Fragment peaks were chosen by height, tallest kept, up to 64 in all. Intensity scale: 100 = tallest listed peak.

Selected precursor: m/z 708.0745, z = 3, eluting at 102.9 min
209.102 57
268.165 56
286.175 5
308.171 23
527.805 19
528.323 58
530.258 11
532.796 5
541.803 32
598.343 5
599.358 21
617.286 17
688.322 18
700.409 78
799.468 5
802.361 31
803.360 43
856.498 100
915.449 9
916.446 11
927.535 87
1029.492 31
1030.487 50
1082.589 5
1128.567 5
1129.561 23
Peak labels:
528.323: y_5
599.358: y_6
700.409: y_7
799.468: y_8
856.498: y_9
927.535: y_10
209.102: b_2
308.171: b_3
1082.589: b_10
541.803: b_10 2+
598.343: b_11 2+
532.796: b_10-H2O 2+
268.165: internal VVS-H2O
286.175: internal VVS
Peptide: AHVTKPVVSYIAGVTAPAGKR (0.90)
Mods: none | Molecular formula: C96H160N28O26 | Calculated mass: 2121.2059 Da | Mass error: -2.0 ppm | Matched intensity: 67% | Cleavages seen: 9 of 20 | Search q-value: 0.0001 | Source protein: Succinate--CoA ligase [ADP-forming] subunit alpha (sucD, Q88FB3) | Protein positions: 224-244 | Observed mass: 2121.202 Da

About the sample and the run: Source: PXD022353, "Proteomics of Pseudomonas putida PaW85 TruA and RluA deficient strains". The biological source of the sample is Pseudomonas putida KT2440. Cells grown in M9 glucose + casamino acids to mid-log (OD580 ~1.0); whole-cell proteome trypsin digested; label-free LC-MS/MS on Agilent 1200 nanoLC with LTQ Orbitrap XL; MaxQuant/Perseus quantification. Sample conditions: strain: PaW85 (KT2440 isogenic); material: whole cells; genotype: truA deletion; medium: M9 glucose + casamino acids; time: mid-log phase. The sample was digested using trypsin. Mass spectrometer: LTQ Orbitrap XL.